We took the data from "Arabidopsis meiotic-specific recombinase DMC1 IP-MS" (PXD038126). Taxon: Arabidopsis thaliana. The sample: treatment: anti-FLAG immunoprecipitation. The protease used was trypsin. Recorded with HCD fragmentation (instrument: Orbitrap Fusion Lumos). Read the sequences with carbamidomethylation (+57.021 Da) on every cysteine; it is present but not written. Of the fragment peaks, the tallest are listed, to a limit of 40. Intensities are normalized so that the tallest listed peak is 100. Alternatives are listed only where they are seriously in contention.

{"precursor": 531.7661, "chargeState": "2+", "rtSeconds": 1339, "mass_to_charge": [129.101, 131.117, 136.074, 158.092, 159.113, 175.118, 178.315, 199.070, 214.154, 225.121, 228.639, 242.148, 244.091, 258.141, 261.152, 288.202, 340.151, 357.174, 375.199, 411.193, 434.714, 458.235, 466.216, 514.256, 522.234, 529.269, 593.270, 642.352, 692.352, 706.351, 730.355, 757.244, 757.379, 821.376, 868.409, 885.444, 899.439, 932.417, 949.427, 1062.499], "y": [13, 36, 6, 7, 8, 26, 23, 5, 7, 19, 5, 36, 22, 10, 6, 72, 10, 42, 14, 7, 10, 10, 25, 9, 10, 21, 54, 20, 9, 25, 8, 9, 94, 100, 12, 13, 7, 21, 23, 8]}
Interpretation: IQDIAM[+15.9949]AER
Conf.: high, 99%
Elemental formula: C43H75N13O16S; Theoretical neutral mass: 1061.5175 Da; Intensity explained: 69%; Observed mass: 1061.518 Da
Peak assignments: {"y(1)-NH3": 158.092, "y(1)": 175.118, "a(2)": 214.154, "b(2)-NH3": 225.121, "b(2)": 242.148, "QD internal": 244.091, "b(3)-NH3": 340.151, "b(3)": 357.174, "y(3)": 375.199, "y(7) 2+": 411.193, "y(4)-CH4SO": 458.235, "y(8)-H2O 2+": 466.216, "y(4)": 522.234, "y(5)-CH4SO": 529.269, "y(5)": 593.270, "y(6)-CH4SO": 642.352, "y(6)": 706.351, "y(7)-CH4SO": 757.379, "y(7)": 821.376, "y(8)-NH3": 932.417, "y(8)": 949.427}